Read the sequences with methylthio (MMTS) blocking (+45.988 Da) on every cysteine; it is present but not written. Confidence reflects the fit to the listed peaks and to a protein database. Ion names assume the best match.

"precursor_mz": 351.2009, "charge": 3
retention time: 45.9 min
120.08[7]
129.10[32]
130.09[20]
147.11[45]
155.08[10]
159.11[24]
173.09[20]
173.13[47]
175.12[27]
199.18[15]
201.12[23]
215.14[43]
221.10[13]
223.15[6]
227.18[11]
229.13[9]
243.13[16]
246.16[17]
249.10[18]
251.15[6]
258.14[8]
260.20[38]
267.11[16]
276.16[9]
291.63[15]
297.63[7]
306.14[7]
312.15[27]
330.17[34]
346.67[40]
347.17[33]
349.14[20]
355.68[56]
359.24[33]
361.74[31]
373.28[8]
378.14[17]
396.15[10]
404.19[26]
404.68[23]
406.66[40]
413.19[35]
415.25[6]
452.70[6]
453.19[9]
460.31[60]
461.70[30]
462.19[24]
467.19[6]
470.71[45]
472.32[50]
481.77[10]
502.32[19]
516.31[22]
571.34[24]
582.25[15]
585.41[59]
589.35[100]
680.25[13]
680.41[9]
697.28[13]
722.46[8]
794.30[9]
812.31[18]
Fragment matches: 173.09 [a2]; 175.12 [y1]; 229.13 [y2-NH3]; 246.16 [y2]; 359.24 [y3]; 361.74 [y6 2+]; 467.19 [b4]; 472.32 [y4]; 481.77 [y8-H2O 2+]; 585.41 [y5]; 722.46 [y6]
Proposed sequence: AEEHLLLAR (secure, 99%)
Calculated monoisotopic mass: 1050.5822 Da | Mass error: -1.3 ppm | Backbone bonds with an ion: 6 of 8 | Precursor neutral mass: 1050.581 Da | Order not fixed by the main ion series: A1-E3

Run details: In terms of species, the sample is from Marchantia polymorpha. The proteins underwent trypsin digestion. MS/MS on Orbitrap Exploris 480, fragmentation by HCD.